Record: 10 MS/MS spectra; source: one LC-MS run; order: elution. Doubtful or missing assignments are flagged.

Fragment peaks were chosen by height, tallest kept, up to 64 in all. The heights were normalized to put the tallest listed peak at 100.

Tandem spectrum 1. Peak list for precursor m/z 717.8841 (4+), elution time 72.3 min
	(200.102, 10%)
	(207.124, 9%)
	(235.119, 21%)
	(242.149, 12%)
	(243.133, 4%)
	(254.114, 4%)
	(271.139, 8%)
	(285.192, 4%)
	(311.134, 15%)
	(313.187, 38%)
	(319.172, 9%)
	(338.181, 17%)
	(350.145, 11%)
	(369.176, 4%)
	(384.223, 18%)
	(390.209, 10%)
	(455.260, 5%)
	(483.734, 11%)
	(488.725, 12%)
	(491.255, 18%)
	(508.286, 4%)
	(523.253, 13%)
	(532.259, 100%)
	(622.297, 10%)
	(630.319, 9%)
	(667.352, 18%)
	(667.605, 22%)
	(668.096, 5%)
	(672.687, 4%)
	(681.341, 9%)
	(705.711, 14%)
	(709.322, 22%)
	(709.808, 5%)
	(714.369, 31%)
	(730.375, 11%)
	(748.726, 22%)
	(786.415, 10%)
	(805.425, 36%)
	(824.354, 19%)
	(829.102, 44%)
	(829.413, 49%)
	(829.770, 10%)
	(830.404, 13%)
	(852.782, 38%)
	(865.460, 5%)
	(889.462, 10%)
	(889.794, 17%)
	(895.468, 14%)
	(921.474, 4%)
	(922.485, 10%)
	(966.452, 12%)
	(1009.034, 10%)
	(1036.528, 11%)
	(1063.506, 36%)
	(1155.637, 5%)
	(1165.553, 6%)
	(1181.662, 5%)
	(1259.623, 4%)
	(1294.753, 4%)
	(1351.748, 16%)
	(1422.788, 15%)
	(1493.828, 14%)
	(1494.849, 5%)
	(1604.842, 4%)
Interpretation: ALQAAGLEVTAIRDVTPVPHN[Deamidated]GC[Carbamidomethyl]RPPK [almost certain, 98%]
Calculated monoisotopic mass: 2867.5076 Da; From protein: Small ribosomal subunit protein uS11 (rpsK, P04969); Residues: 101-127; Protein's organism: Bacillus subtilis; Measured neutral mass: 2867.507 Da
Annotated peaks: 532.26 y9^2 | 829.10 y23^3 | 313.19 b3 | 852.78 y24^3 | 805.43 y22^3 | 1063.51 y9 | 714.37 y6 | 748.73 y20^3 | 235.12 PH internal | 384.22 b4 | 705.71 y19^3 | 895.47 y25^3 | 242.15 LQ internal | 966.45 y8 | 730.38 y13^2 | 483.73 y8^2 | 350.15 PHN[Deamidated] internal | 922.49 y16^2 | 200.10 QA internal | 786.42 y21^3 | 630.32 y11^2 | 207.12 PH-CO internal | 271.14 QAA internal | 455.26 b5 | 672.69 y18^3 | 243.13 LE internal | 1294.75 b13 | 285.19 a3 | 1259.62 y11

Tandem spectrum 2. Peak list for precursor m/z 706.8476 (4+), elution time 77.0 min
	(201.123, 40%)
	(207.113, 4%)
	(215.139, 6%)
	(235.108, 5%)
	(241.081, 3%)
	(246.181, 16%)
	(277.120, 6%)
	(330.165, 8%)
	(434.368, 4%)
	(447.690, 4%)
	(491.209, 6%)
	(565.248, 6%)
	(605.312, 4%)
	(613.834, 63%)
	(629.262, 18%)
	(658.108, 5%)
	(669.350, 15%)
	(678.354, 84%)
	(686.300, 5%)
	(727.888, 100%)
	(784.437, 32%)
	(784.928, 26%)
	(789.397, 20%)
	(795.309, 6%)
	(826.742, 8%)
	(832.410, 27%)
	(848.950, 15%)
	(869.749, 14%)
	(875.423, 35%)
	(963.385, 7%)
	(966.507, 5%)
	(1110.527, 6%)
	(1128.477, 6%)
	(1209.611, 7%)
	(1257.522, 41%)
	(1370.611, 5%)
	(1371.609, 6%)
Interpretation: SLEEGQEVSFEIVEGNRGPQASNVVK with a sodium ion in place of a proton (+21.982 Da) (unlocalised) [about even, 40%] / none of these [about even, 60%]
Measured neutral mass: 2823.361 Da
Annotated peaks: 727.89 y14^2 | 678.35 y13^2 | 613.83 y12^2 | 1257.52 b11 | 201.12 b2 | 875.42 y24^3 | 784.44 y15^2 | 832.41 y23^3 | 246.18 y2 | 669.35 y13-H2O^2 | 848.95 y16^2 | 330.17 b3 | 1128.48 b10 | 277.12 FE internal | 795.31 b7 | 1371.61 b12 13C | 235.11 SF internal | 1370.61 b12 | 207.11 SF-CO internal

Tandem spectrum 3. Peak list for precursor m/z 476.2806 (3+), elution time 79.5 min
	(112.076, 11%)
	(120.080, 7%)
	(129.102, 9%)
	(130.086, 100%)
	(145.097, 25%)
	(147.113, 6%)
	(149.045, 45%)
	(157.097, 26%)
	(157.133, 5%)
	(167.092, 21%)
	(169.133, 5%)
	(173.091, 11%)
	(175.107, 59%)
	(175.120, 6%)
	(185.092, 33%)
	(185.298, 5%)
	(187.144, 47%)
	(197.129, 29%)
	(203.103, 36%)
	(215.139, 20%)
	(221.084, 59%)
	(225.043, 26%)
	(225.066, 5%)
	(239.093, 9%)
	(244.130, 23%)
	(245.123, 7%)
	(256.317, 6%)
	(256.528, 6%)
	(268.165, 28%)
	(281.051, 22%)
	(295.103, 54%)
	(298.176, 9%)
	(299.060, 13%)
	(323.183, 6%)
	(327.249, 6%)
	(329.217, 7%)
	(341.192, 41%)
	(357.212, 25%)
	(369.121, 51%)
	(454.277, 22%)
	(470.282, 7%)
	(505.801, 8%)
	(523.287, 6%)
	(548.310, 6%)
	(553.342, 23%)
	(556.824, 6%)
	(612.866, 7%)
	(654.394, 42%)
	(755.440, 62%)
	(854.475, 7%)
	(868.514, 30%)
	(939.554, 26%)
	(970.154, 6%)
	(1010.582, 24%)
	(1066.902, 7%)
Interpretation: TTLTAAITTVLH[Carbamidomethyl]K [highly likely, 90%]
Calculated monoisotopic mass: 1425.8191 Da; From protein: Elongation factor Tu (tuf, P33166); Residues: 26-38; Protein's organism: Bacillus subtilis; Measured neutral mass: 1425.820 Da
Annotated peaks: 130.09 y1-NH3 | 755.44 y6 | 175.11 a2 | 187.14 TL-CO internal | 654.39 y5 | 341.19 y2 | 203.10 b2 | 185.09 b2-H2O | 868.51 y7 | 197.13 TL-H2O internal | 939.55 y8 | 145.10 TA-CO internal | 357.21 LTAA internal | 1010.58 y9 | 244.13 TAA internal | 553.34 y4 | 454.28 y3 | 215.14 TL internal | 173.09 TA internal | 298.18 b3-H2O | 129.10 y1-H2O | 505.80 y9^2 | 470.28 y8^2 | 612.87 y11^2 | 147.11 y1 | 323.18 y2-H2O

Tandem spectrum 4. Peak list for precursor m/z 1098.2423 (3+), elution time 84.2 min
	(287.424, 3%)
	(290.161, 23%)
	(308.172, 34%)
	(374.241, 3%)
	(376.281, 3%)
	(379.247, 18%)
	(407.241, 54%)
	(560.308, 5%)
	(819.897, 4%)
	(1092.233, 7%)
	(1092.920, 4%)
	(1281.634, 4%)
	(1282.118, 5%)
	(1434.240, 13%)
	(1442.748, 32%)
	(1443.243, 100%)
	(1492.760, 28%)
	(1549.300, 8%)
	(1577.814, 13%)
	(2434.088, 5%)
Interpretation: HGIVPIIC[Carbamidomethyl]VGETLEEREAGKTNDLVADQVK picked at isotope +2 [about even, 40%] / HGIVPIIC[Carbamidomethyl]VGETLEEREAGKTN[Deamidated]DLVADQVK picked at isotope +1 [less likely, 20%] / none of these [about even, 40%]
Measured neutral mass: 3291.705 Da (M+2 peak)
Annotated peaks under the best match: 1443.24 y26^2 13C | 407.24 b4 | 308.17 b3 | 1442.75 y26^2 | 290.16 b3-H2O | 379.25 a4 | 1434.24 y26-NH3^2 | 560.31 y5 | 374.24 y3

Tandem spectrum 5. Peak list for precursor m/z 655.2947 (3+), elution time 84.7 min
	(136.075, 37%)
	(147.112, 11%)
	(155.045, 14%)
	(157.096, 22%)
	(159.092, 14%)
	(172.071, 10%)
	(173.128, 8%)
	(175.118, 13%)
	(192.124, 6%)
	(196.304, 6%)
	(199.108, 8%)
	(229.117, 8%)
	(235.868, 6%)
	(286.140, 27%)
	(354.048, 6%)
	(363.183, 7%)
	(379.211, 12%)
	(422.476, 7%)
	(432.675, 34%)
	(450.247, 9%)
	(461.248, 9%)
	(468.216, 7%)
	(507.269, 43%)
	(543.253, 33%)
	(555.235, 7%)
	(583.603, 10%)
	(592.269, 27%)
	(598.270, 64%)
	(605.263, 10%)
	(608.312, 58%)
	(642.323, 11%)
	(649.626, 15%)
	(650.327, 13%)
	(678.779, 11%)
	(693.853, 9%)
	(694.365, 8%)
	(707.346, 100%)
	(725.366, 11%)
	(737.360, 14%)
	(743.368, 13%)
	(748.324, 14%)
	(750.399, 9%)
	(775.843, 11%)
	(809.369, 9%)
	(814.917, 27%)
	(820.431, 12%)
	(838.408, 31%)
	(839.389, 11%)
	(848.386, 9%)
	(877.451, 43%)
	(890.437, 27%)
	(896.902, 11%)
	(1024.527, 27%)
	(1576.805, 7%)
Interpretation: GNPTVEVEVYTETGAFGR with a calcium ion in place of two protons (+37.947 Da); the site is not settled [highly likely, 90%]
From protein: Enolase (eno, P37869); Residues: 17-34; Protein's organism: Bacillus subtilis; Measured neutral mass: 1962.862 Da
Annotated peaks: 608.31 y6 | 507.27 y5 | 136.08 Imm-Y | 838.41 y8 | 649.63 prec-NH3^3 | 155.05 b2-NH3 | 737.36 y7 | 748.32 y13^2 | 175.12 y1 | 379.21 y3 | 896.90 y16^2 | 839.39 y15-H2O^2 | 172.07 b2 | 848.39 y15^2 | 450.25 y4

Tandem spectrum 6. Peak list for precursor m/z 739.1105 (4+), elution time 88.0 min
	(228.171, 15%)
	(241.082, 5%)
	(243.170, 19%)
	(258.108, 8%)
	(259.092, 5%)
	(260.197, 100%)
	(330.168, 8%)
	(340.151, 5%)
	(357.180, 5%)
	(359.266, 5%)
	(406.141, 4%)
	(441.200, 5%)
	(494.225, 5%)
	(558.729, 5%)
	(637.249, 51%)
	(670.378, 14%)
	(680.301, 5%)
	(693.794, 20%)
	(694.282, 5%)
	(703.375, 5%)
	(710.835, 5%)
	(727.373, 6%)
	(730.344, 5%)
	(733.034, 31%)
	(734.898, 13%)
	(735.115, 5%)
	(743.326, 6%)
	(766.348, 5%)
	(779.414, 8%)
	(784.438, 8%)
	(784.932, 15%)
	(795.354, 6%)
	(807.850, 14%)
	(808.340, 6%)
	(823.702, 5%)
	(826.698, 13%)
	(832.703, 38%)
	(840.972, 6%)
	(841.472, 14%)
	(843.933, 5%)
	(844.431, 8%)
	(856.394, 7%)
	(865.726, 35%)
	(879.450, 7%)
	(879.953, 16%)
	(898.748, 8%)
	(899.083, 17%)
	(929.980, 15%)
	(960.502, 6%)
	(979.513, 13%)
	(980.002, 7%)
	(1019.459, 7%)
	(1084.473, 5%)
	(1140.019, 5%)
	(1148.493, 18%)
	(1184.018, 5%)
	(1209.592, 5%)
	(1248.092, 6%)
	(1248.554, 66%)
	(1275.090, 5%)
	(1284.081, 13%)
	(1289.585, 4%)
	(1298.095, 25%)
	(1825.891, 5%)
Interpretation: SLEEGQEVSFEIVEGNRGPQASNVVKL + a calcium ion in place of two protons (+37.947 Da) (site open) [about even, 40%] / none of these [about even, 60%]
Measured neutral mass: 2952.413 Da
Annotated peaks: 260.20 y2 | 1248.55 b23^2 | 1298.10 b24^2 | 243.17 y2-NH3 | 670.38 y13^2 | 841.47 y8-NH3 | 734.90 y14^2 | 330.17 b3 | 784.44 y15^2 | 840.97 y16^2 | 1248.09 y23^2 | 441.20 b4-H2O | 359.27 y3 | 1289.59 b24-NH3^2

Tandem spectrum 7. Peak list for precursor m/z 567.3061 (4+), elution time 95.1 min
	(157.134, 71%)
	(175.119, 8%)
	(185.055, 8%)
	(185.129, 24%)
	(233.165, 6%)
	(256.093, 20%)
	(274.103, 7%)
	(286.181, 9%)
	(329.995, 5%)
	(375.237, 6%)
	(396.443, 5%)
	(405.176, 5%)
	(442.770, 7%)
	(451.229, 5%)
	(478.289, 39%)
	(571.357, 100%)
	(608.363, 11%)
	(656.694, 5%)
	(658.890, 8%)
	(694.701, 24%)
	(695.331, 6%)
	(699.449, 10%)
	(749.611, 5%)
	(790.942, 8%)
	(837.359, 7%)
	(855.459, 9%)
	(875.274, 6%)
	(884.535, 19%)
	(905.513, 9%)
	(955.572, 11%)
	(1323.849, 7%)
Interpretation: AIDSAVEELTFIAGQKPVVTR, carrying a sodium ion in place of a proton (+21.982 Da) at an undetermined site [highly likely, 90%]
From protein: Large ribosomal subunit protein uL5 (rplE, P12877); Residues: 49-69; Protein's organism: Bacillus subtilis; Measured neutral mass: 2265.195 Da
Annotated peaks: 571.36 y5 | 157.13 a2 | 478.29 y9^2 | 694.70 y19^3 | 185.13 b2 | 256.09 DSA-H2O internal | 884.54 y8 | 955.57 y9 | 608.36 y11^2 | 699.45 y6 | 855.46 y15^2 | 286.18 y5^2 | 790.94 y14^2 | 175.12 y1 | 658.89 y12^2 | 442.77 y8^2 | 837.36 b8 | 274.10 DSA internal | 375.24 y3

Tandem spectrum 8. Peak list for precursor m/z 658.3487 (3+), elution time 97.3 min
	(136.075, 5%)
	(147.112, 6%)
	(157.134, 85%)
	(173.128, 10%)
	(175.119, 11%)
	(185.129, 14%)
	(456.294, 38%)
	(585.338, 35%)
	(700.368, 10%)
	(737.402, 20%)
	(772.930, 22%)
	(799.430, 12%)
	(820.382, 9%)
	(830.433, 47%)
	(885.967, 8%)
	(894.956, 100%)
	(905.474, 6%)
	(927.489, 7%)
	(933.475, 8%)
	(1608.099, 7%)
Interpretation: no peptide assigned
Measured neutral mass: 1972.024 Da

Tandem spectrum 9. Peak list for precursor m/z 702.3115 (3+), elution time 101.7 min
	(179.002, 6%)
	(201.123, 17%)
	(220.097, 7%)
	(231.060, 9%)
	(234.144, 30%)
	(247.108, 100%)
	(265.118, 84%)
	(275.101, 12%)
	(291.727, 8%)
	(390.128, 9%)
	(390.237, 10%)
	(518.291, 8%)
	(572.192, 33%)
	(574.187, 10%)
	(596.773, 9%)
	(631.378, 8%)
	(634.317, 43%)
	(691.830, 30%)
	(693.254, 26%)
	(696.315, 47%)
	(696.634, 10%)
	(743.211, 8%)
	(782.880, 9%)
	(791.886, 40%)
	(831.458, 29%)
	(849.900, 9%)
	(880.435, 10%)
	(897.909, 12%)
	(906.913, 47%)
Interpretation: EYDDSIDLGDIEALQGVSK and a calcium ion in place of two protons (+37.947 Da), position not fixed by the fragments [highly likely, 90%]
From protein: Zinc-dependent sulfurtransferase SufU (sufU, O32163); Residues: 103-121; Protein's organism: Bacillus subtilis; Measured neutral mass: 2103.913 Da
Annotated peaks: 265.12 a2 | 696.32 prec-H2O^3 | 906.91 y17^2 | 634.32 y12^2 | 791.89 y15^2 | 691.83 y13^2 | 234.14 y2 | 831.46 y8 | 201.12 SI internal | 275.10 b2-H2O | 897.91 y17-H2O^2 | 696.63 prec-NH3^3 | 390.24 y4 | 231.06 DD internal | 782.88 y15-H2O^2 | 390.13 b3-H2O | 631.38 y6 | 518.29 y5

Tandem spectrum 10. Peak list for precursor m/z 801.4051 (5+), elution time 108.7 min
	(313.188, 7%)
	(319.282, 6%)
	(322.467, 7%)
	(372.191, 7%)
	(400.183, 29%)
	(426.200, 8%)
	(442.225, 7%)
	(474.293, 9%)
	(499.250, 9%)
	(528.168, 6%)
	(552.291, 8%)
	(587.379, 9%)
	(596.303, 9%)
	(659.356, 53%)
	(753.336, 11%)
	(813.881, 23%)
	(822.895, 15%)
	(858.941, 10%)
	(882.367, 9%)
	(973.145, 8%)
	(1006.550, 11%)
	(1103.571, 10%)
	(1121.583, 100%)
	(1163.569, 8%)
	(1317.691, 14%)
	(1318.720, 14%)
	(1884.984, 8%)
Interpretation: SGTLTYEAVHQLSEAGVGQSTAVGIGGDPVN[Deamidated]GTNFIDVLK [about even, 60%] / none of these [about even, 40%]
Measured neutral mass: 4001.989 Da
Annotated peaks: 1121.58 y10 | 659.36 y12^2 | 813.88 b16-H2O^2 | 822.90 b16^2 | 1317.69 y12 | 1006.55 y9 | 1103.57 y10-H2O | 858.94 y17^2 | 474.29 y4 | 587.38 y5 | 552.29 y10-H2O^2 | 1163.57 b24-H2O^2 | 442.23 b5-H2O

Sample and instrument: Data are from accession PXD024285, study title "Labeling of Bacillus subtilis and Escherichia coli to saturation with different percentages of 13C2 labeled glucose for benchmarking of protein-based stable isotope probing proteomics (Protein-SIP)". Organisms in this study: Escherichia coli and Bacillus subtilis subsp. subtilis 6051-HGW. Sample details: strain: ATCC 6051; material: cells; medium: Bacillus minimal medium with glucose; treatment: glucose-2-13C labeling; dose: 0% 13C2 glucose (natural abundance). The sample was digested using trypsin. The mass spectrometer used was Q Exactive Plus, with HCD as the fragmentation method.